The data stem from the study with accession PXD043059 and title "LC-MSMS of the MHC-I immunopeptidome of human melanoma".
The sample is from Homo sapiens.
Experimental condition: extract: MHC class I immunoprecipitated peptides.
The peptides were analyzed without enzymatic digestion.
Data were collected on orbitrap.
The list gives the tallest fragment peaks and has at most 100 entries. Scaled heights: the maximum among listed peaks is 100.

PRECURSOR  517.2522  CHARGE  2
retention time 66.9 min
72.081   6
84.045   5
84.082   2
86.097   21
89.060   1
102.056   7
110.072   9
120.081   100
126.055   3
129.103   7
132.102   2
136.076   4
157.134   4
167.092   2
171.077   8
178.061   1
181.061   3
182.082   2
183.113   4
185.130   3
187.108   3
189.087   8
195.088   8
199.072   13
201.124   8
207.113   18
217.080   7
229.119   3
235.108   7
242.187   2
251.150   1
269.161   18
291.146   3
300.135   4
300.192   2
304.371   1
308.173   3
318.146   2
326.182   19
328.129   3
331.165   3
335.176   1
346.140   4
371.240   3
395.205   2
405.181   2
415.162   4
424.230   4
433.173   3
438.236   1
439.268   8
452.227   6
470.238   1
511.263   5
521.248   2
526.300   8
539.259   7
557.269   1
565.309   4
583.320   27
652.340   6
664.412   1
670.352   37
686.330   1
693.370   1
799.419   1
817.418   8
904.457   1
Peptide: ESFSGSLGHL (prob. 0.99)
Molecular formula: C45H68N12O16 | Calculated mass: 1032.4876 Da | Error: +2.1 ppm | Share of listed intensity explained: 77% | Bonds covered: 9 of 9 | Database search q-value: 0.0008 | Protein's organism: Homo sapiens | Precursor neutral mass: 1032.490 Da | Order not fixed by the main ion series: none
Assigned peaks: imm E-H2O 84.045; imm L/I 86.097; a1 102.056; imm H 110.072; imm F 120.081; y1 132.102; int GH-CO 167.092; int SL-H2O 183.113; a2 189.087; int GH 195.088; b2-H2O 199.072; int SL 201.124; int SF-CO 207.113; b2 217.080; int SF 235.108; y2-H2O 251.150; y2 269.161; y3-H2O 308.173; y3 326.182; b3-H2O 346.140; int SLGH 395.205; b4-H2O 433.173; y4 439.268; y5 526.300; y6-H2O 565.309; y6 583.320; y7-H2O 652.340; y7 670.352; y8-H2O 799.419; y8 817.418; y9 904.457